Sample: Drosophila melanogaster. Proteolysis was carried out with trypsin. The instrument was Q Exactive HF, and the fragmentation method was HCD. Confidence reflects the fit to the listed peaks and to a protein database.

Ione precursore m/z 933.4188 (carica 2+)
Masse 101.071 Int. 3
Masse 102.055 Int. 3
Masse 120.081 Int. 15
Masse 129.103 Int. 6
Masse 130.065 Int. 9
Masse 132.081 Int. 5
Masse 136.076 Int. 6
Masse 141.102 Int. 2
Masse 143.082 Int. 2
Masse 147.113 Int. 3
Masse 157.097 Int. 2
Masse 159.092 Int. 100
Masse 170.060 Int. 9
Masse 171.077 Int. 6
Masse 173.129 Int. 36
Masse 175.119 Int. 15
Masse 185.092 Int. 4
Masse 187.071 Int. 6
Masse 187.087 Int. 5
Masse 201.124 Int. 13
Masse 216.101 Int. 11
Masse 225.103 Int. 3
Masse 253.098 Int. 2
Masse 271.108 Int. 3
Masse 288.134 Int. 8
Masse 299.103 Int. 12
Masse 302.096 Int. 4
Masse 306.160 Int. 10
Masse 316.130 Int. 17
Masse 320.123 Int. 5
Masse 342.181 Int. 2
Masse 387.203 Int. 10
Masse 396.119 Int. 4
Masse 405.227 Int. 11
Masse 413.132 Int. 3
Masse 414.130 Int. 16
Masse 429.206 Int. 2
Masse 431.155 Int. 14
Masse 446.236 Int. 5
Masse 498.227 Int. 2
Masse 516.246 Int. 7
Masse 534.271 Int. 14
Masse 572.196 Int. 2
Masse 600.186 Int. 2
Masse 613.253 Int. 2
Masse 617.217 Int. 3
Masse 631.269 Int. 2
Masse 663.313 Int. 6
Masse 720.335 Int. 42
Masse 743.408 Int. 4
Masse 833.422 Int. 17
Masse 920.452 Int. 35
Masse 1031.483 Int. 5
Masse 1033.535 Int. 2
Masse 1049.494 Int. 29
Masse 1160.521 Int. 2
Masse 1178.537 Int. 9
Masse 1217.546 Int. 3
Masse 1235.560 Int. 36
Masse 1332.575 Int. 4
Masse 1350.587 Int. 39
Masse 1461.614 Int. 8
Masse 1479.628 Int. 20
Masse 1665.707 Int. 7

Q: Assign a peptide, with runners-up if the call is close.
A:
- SIWEDGEESLGEEVMR (confidence 0.99)

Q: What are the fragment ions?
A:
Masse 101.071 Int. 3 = none
Masse 102.055 Int. 3 = immonium E
Masse 120.081 Int. 15 = none
Masse 129.103 Int. 6 = none
Masse 130.065 Int. 9 = none
Masse 132.081 Int. 5 = none
Masse 136.076 Int. 6 = none
Masse 141.102 Int. 2 = none
Masse 143.082 Int. 2 = none
Masse 147.113 Int. 3 = none
Masse 157.097 Int. 2 = none
Masse 159.092 Int. 100 = immonium W
Masse 170.060 Int. 9 = none
Masse 171.077 Int. 6 = none
Masse 173.129 Int. 36 = a2
Masse 175.119 Int. 15 = y1
Masse 185.092 Int. 4 = none
Masse 187.071 Int. 6 = internal-GE
Masse 187.087 Int. 5 = none
Masse 201.124 Int. 13 = b2
Masse 216.101 Int. 11 = none
Masse 225.103 Int. 3 = none
Masse 253.098 Int. 2 = none
Masse 271.108 Int. 3 = none
Masse 288.134 Int. 8 = internal-WE-CO
Masse 299.103 Int. 12 = none
Masse 302.096 Int. 4 = internal-EDG
Masse 306.160 Int. 10 = y2
Masse 316.130 Int. 17 = internal-WE
Masse 320.123 Int. 5 = none
Masse 342.181 Int. 2 = none
Masse 387.203 Int. 10 = b3
Masse 396.119 Int. 4 = none
Masse 405.227 Int. 11 = y3
Masse 413.132 Int. 3 = none
Masse 414.130 Int. 16 = none
Masse 429.206 Int. 2 = none
Masse 431.155 Int. 14 = internal-WED
Masse 446.236 Int. 5 = none
Masse 498.227 Int. 2 = none
Masse 516.246 Int. 7 = b4
Masse 534.271 Int. 14 = y4
Masse 572.196 Int. 2 = none
Masse 600.186 Int. 2 = none
Masse 613.253 Int. 2 = none
Masse 617.217 Int. 3 = none
Masse 631.269 Int. 2 = b5
Masse 663.313 Int. 6 = y5
Masse 720.335 Int. 42 = y6
Masse 743.408 Int. 4 = none
Masse 833.422 Int. 17 = y7
Masse 920.452 Int. 35 = y8
Masse 1031.483 Int. 5 = y9-H2O
Masse 1033.535 Int. 2 = none
Masse 1049.494 Int. 29 = y9
Masse 1160.521 Int. 2 = y10-H2O
Masse 1178.537 Int. 9 = y10
Masse 1217.546 Int. 3 = y11-H2O
Masse 1235.560 Int. 36 = y11
Masse 1332.575 Int. 4 = none
Masse 1350.587 Int. 39 = y12
Masse 1461.614 Int. 8 = b13
Masse 1479.628 Int. 20 = y13
Masse 1665.707 Int. 7 = y14

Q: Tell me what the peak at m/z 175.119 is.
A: Identity of m/z 175.119: y1 - the last residue (R), charge 1+.

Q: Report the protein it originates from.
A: 26S proteasome regulatory complex subunit p50 (Rpt5, Q9V3V6), residues 9 to 24.